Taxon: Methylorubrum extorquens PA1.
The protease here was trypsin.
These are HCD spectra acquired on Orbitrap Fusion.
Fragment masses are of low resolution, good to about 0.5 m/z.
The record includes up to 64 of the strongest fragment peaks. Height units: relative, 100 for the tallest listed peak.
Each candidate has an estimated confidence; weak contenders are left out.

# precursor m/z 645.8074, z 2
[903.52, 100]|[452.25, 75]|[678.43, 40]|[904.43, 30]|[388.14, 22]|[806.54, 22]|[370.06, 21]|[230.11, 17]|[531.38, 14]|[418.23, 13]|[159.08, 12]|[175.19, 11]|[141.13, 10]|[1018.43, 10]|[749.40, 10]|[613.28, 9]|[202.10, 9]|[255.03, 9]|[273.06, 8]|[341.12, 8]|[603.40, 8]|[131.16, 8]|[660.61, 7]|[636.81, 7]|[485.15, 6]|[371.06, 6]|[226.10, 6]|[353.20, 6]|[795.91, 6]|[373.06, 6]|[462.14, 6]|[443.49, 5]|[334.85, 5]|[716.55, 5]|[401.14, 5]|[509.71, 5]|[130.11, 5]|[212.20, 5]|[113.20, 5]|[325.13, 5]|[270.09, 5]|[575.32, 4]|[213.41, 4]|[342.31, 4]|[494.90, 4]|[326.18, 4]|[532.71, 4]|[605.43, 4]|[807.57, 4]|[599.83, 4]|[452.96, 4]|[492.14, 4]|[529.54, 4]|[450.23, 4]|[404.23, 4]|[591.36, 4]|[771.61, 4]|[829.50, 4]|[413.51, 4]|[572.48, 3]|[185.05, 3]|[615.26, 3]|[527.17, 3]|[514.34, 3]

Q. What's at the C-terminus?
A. R, that is, arginine.

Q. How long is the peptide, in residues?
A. 12 residues in total.

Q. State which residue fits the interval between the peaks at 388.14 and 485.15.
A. The peaks are 97.01 apart, matching proline (P) with residue mass 97.05.

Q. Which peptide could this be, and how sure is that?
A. GTNDPGAFLNER
Reliability: confident

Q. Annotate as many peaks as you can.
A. y_1 = 175.19, y_3 = 418.23, y_4 = 531.38, y_5 = 678.43, y_6 = 749.40, y_7 = 806.54, y_8 = 903.52, y_8²⁺ = 452.25, y_9 = 1018.43, b_2 = 159.08, b_3 = 273.06, b_4 = 388.14, b_5 = 485.15, b_7 = 613.28, y_3-NH3 = 401.14, b_2-H2O = 141.13, b_3-H2O = 255.03, b_4-H2O = 370.06, a_2 = 131.16, y_7 iso1 = 807.57, y_8 iso1 = 904.43

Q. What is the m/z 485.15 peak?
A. The ion observed at m/z 485.15 is b_5. It represents the first 5 residues (GTNDP), charge 1+.